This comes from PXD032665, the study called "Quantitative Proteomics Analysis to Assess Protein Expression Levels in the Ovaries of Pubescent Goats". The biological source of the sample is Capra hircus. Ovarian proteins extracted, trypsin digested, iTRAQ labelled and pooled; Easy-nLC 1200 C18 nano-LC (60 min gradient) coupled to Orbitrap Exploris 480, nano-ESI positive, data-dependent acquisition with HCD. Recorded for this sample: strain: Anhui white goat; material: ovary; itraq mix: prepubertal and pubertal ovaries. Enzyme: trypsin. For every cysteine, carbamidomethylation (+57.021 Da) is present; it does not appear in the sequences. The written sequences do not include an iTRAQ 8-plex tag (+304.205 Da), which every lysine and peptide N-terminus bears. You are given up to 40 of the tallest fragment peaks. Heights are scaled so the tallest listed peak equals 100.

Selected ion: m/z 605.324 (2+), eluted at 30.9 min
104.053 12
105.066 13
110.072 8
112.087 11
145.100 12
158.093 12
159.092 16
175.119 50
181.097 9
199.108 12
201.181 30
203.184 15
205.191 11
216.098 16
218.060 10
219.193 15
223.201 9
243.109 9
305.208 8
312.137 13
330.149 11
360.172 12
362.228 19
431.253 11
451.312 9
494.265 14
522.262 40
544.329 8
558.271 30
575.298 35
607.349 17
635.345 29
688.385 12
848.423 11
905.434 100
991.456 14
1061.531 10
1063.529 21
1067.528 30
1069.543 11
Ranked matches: {"GCIPTMAR": 0.95}
Modifications: only the fixed ones | Molecular formula: C43[13C]7H88N15[15N]O14S2 | Theoretical neutral mass: 1208.6313 Da | Share of listed intensity explained: 45% | Bond coverage: 4 of 7 | Residues whose order the peaks leave open: P4-A7
Explained peaks: 175.119 -> y1+, 575.298 -> y5+, 688.385 -> y6+, 848.423 -> y7+, 362.228 -> b1+, 522.262 -> b2+, 635.345 -> b3+, 158.093 -> y1-NH3+, 360.172 -> y3-NH3+, 558.271 -> y5-NH3+, 494.265 -> a2+, 607.349 -> a3+, 312.137 -> int PTM-H2O, 330.149 -> int PTM, 104.053 -> imm(M), 112.087 -> imm(R-NH3)